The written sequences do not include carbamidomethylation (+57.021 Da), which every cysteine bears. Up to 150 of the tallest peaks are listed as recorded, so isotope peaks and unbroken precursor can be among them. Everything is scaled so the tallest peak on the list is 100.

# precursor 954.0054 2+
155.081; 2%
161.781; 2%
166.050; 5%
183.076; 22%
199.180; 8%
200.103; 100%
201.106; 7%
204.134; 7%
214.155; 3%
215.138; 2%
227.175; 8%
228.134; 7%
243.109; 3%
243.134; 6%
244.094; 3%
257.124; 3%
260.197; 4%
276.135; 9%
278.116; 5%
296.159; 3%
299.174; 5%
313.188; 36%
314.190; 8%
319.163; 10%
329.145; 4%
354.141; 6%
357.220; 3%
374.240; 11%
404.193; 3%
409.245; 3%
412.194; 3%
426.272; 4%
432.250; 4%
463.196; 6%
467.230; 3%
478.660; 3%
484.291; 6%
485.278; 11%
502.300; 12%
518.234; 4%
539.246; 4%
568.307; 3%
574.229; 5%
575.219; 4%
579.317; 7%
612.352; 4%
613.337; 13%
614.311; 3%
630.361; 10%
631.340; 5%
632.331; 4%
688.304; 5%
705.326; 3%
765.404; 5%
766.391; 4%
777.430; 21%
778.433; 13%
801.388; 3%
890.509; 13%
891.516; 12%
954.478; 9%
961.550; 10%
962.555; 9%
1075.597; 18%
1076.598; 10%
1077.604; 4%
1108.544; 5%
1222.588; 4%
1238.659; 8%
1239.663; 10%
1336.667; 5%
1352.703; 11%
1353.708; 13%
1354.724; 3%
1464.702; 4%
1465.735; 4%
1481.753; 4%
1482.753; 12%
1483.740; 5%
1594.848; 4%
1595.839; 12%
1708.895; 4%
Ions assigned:
| m/z | ion |
|---|---|
| 200.103 | b2 |
| 313.188 | b3 |
| 183.076 | b2-NH3 |
| 777.430 | y6 |
| 1075.597 | y9 |
| 778.433 | y6 13C |
| 1353.708 | y11 13C |
| 613.337 | y5-NH3 |
| 890.509 | y7 |
| 891.516 | y7 13C |
| 502.300 | y4 |
| 1352.703 | y11 |
| 485.278 | y4-NH3 |
| 374.240 | y3 |
| 630.361 | y5 |
| 1076.598 | y9 13C |
| 961.550 | y8 |
| 1239.663 | y10 13C |
| 962.555 | y8 13C |
| 276.135 | int. FQ |
| 314.190 | b3 13C |
| 227.175 | int. IL |
| 199.180 | int. IL-CO |
| 1238.659 | y10 |
| 228.134 | int. NI |
| 201.106 | b2 13C |
| 463.196 | int. NYNA |
| 484.291 | y4-H2O |
| 243.134 | int. LE |
| 278.116 | int. NY |
| 299.174 | int. NAL |
| 1481.753 | y12 |
| 1464.702 | y12-NH3 |
| 1077.604 | y9 13C2 |
| 1594.848 | y13 |
| 260.197 | y2 |
| 518.234 | int. FQQN |
| 426.272 | b4 |
| 296.159 | b3-NH3 |
| 357.220 | y3-NH3 |
| 243.109 | int. QN |
| 257.124 | int. QQ |
| 404.193 | int. FQQ |
| 409.245 | b4-NH3 |
| 244.094 | int. EN |
| 215.138 | int. LE-CO |
Candidate peptides:
#1 AQILENYNALFQQNIK (99%)
Mods: none; Elemental formula: C86H135N23O26; Monoisotopic mass: 1905.9949 Da; Error: +0.7 ppm; Matched intensity: 74%; Residues the ladder does not order: A1-Q2, I15-K16

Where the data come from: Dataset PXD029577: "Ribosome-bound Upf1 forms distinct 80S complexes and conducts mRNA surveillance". The origin of the sample is Saccharomyces cerevisiae. Digestion protease: trypsin.